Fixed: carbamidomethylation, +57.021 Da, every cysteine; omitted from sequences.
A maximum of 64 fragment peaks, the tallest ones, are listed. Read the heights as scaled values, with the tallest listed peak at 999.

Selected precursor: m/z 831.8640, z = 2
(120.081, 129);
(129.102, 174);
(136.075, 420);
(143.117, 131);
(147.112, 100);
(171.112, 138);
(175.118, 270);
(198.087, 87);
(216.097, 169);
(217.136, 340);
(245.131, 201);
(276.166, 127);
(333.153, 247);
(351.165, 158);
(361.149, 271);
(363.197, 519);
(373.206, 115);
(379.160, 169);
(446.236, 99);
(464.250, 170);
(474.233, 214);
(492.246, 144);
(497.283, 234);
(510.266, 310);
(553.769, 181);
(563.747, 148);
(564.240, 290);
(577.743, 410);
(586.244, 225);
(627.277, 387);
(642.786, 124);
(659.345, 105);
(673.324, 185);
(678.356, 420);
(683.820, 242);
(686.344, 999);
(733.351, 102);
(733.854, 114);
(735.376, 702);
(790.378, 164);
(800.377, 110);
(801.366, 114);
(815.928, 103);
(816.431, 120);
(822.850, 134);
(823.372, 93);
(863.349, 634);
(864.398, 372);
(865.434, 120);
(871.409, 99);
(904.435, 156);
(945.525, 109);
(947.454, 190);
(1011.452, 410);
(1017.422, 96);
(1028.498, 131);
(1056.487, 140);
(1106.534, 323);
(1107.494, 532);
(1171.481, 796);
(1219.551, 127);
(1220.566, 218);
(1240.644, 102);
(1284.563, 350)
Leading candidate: GGTYLCM[Oxidation]EGPAFSTR
Assignment confidence: confident
Elemental formula: C70H107N19O24S2 | Calculated monoisotopic mass: 1661.7178 Da | Precursor mass error: -2.6 ppm | Bonds covered: 10 of 14 | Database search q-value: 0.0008 | Order taken from the database: G1-T3, M7-E8, P10-A11
Peak identities:
imm F 120.08
imm Y 136.08
y1 175.12
b3-H2O 198.09
b3 216.10
y2 276.17
a4 351.17
b4-H2O 361.15
y3 363.20
b4 379.16
a5 464.25
b5-H2O 474.23
b5 492.25
y4 510.27
y10++ 586.24
y11++ 642.79
y6 678.36
y7 735.38
precursor-H2O++ 822.85
y9-CH4SO 947.45
y9 1011.45
y10 1171.48
y11-CH4SO 1220.57
y11 1284.56

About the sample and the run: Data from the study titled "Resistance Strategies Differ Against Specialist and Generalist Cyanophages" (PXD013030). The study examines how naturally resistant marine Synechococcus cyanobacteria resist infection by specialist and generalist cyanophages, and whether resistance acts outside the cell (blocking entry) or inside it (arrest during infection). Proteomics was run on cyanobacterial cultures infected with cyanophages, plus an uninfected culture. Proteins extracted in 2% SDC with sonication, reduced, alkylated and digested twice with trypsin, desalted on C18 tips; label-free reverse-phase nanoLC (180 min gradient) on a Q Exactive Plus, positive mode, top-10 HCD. Conditions of this sample: organism: Synechococcus; treatment: cyanophage infection. The protease used was trypsin. The fragments were produced by HCD.